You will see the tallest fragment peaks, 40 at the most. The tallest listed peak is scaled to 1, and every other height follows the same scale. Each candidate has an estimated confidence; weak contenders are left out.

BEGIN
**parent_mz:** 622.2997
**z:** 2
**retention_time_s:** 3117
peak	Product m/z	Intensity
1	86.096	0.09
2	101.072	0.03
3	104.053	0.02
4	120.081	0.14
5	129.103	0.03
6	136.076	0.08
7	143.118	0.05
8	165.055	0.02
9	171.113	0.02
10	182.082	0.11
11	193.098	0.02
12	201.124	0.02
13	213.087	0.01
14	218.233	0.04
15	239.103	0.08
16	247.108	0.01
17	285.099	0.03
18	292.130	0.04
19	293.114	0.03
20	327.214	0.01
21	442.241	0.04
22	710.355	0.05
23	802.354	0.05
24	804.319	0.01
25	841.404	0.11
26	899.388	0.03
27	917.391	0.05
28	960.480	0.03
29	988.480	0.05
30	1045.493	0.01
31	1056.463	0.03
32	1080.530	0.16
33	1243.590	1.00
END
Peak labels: y1 +Y at 182.082, y2 +G at 239.103, y6 at 802.354, y7 +D at 917.391, b2 +AV at 171.113, b3 +R at 327.214, b4 +D at 442.241, y8-NH3 at 1056.463, b6-NH3 at 710.355, b7-NH3 at 841.404, b9-NH3 at 1045.493, a2 at 143.118, parent at 1243.590, immonium M at 104.053, immonium F at 120.081, immonium Y at 136.076
Call: AVRDREMFGY 0.99
Elemental formula: C54H82N16O16S | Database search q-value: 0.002

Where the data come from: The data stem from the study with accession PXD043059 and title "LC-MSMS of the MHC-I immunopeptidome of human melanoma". The sample under study is from Homo sapiens. Sample details: extract: MHC class I immunoprecipitated peptides. No protease digestion was performed before the peptides were measured. The peptides were measured on orbitrap.